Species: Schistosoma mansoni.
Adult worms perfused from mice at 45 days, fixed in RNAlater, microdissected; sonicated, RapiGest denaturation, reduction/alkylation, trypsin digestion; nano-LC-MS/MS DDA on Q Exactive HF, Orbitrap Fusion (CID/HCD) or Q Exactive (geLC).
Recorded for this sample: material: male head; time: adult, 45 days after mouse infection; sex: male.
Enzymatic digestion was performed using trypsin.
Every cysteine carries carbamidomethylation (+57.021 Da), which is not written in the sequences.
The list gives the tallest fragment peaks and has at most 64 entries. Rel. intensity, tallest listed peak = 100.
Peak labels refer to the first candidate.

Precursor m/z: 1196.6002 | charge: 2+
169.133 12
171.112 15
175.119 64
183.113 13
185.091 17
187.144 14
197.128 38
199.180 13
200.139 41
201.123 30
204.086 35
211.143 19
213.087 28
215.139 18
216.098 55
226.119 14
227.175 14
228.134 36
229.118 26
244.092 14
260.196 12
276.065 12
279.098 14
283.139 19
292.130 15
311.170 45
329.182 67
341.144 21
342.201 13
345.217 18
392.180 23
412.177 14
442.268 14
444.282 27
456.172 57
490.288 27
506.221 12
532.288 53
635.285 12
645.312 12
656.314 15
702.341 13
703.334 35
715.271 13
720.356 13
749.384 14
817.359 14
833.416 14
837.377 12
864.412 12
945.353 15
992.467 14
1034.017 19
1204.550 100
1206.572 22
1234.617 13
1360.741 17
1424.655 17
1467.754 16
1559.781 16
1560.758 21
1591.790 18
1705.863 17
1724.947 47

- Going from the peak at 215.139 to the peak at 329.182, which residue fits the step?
  It works out to 114.043, which fits asparagine (N) (residue mass 114.043).

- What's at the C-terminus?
  K, lysine.

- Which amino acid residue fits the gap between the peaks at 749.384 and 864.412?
  The match is aspartate (D): gap 115.028, residue mass 115.027.

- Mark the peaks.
  y2 +IK (260.196) | y4 +TE (490.288) | y6 +CV (749.384) | y7 +D (864.412) | y8 +Q (992.467) | y10 +PD (1204.550) | b2 +LT (215.139) | b3 +N (329.182) | b4 +I (442.268) | b6 +YD (720.356) | b2-H2O (197.128) | b3-H2O (311.170) | b6-H2O (702.341) | b6-NH3 (703.334) | a2 (187.144) | internal PDQ (341.144) | internal DIL (342.201) | internal IYD (392.180) | internal PDQD (456.172) | internal NIYD (506.221) | internal PDQDCV (715.271)

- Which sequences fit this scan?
  LTNIYDILLEPDQDCVTEIK - 99%

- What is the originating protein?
  PKS_ER domain-containing protein (A0A5K4F542), residues 1950 to 1969 (not unique: other genes encoding it, 1).